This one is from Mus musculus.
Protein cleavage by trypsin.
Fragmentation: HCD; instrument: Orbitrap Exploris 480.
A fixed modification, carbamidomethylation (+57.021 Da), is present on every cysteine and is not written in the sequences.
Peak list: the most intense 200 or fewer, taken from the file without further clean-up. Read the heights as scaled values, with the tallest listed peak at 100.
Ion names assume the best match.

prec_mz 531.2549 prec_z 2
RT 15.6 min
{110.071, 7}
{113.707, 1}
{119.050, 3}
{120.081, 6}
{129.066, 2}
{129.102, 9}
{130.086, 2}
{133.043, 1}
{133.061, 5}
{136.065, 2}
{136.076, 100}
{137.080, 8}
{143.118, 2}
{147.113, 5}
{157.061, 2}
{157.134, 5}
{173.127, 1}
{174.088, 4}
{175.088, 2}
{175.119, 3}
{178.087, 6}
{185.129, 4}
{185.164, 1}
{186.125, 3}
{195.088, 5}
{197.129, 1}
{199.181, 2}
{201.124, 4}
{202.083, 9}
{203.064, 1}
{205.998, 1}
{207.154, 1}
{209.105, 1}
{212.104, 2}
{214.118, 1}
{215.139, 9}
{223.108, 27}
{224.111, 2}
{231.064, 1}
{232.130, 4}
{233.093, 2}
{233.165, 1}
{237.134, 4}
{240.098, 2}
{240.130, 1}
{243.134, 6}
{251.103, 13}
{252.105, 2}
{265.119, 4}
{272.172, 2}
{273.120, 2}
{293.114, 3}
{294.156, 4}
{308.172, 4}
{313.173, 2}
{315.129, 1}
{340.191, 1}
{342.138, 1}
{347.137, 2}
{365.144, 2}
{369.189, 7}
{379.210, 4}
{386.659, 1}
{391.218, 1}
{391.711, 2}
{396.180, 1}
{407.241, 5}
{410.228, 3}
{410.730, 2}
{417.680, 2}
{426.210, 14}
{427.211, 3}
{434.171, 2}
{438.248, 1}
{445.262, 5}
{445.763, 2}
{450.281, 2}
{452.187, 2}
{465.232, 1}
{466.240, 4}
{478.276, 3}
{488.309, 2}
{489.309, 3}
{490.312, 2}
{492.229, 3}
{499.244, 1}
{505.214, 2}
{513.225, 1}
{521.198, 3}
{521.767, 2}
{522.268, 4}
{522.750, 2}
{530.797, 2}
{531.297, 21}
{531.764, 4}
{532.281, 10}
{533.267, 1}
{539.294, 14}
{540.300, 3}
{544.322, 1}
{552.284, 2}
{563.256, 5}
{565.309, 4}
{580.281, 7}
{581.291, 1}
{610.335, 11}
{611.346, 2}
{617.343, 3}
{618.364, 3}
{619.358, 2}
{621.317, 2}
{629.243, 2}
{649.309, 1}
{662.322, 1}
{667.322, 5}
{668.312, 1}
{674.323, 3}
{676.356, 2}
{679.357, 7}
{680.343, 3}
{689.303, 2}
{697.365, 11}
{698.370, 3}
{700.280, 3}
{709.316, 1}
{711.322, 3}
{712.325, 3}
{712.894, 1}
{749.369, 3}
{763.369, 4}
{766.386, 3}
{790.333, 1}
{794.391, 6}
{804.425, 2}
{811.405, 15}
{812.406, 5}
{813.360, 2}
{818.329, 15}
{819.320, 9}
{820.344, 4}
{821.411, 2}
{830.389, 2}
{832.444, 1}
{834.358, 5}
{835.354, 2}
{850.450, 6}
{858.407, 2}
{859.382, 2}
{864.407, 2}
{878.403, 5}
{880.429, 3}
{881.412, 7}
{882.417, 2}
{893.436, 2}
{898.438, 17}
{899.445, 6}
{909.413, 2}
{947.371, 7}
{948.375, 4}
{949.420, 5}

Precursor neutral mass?
Applying (m/z − 1.00728) × 2 yields 1060.495 Da.

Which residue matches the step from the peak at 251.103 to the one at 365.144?
Measured gap 114.041 versus residue mass 114.043: a match to asparagine (N).

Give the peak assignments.
110.071: imm H
133.061: y1
136.076: imm Y
137.080: imm Y isotope
157.134: int(AL-CO)
174.088: int(SN-CO)
185.129: int(AL)
195.088: int(GH)
202.083: int(SN)
214.118: y2-H2O
223.108: a2
224.111: a2 isotope
232.130: y2
233.093: b2-H2O
237.134: int(HV)
251.103: b2
252.105: b2 isotope
273.120: int(NSA)
294.156: int(GHV)
308.172: int(LGH)
347.137: b3-H2O
365.144: b3
369.189: y3
379.210: int(ALGH)
407.241: int(LGHV)
426.210: y4
427.211: y4 isotope
434.171: b4-H2O
465.232: b9 2+
522.268: y5-NH3
539.294: y5
540.300: y5 isotope
610.335: y6
679.357: y7-H2O
680.343: y7-NH3
697.365: y7
698.370: y7 isotope
811.405: y8
812.406: y8 isotope
813.360: b8-NH3
880.429: y9-H2O
881.412: y9-NH3
882.417: y9-NH3 isotope
898.438: y9
899.445: y9 isotope

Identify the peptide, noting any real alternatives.
YSNSALGHVN
Conf.: secure